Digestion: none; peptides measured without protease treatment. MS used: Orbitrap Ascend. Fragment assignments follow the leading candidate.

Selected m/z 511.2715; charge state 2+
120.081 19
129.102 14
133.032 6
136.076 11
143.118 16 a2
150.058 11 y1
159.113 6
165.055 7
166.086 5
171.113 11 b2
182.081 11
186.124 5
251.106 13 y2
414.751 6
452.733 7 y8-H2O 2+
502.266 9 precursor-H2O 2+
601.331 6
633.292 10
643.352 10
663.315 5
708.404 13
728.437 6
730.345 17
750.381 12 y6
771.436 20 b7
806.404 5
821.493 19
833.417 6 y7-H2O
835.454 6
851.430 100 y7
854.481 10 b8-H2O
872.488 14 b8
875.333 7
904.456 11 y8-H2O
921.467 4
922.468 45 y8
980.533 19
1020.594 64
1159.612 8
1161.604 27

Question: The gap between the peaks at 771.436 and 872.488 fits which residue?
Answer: A gap of 101.052 fits threonine (T), residue mass 101.048.

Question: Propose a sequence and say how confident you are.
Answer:
- VATTRIETM, probability 99%

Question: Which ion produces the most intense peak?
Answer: For m/z 851.430, the assignment is y7: the last 7 residues (TTRIETM), charge 1+.

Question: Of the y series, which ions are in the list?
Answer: y1, y2, y6, y7 and y8.